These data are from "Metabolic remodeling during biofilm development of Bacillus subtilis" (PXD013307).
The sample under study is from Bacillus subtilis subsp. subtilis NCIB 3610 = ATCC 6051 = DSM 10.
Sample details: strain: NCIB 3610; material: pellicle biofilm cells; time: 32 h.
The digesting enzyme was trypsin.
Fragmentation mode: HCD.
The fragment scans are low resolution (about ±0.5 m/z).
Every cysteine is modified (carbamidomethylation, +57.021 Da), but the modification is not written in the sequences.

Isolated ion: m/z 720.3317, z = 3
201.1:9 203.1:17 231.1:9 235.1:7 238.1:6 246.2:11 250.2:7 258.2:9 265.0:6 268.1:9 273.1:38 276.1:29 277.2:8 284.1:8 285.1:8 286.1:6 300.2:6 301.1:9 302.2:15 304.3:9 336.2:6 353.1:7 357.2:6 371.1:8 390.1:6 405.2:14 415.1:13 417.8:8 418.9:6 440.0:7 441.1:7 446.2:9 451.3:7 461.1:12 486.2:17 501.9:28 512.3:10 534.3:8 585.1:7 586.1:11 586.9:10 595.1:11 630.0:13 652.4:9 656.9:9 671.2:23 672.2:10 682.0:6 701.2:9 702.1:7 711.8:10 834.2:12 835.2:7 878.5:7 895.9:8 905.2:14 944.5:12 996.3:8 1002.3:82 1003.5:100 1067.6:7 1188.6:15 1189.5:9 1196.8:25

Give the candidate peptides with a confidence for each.
1. TGNPSTEAVNWPAYHEETR (0.99)

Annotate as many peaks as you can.
203.1 -> y3++, 258.2 -> y2-H2O+, 273.1 -> b3+, 276.1 -> y2+, 336.2 -> y5++, 353.1 -> b4-NH3+, 405.2 -> y3+, 417.8 -> y6++, 486.2 -> b10++, 501.9 -> y8++, 534.3 -> y4+, 595.1 -> y9++, 671.2 -> y5+, 672.2 -> y5+ iso1, 701.2 -> y11++, 834.2 -> y6+, 835.2 -> y6+ iso1, 905.2 -> y7+, 1002.3 -> y8+, 1188.6 -> y9+, 1189.5 -> y9+ iso1

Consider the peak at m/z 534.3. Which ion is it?
The ion y4+ gives the peak at m/z 534.3; it corresponds to the last 4 residues (EETR), charge 1+.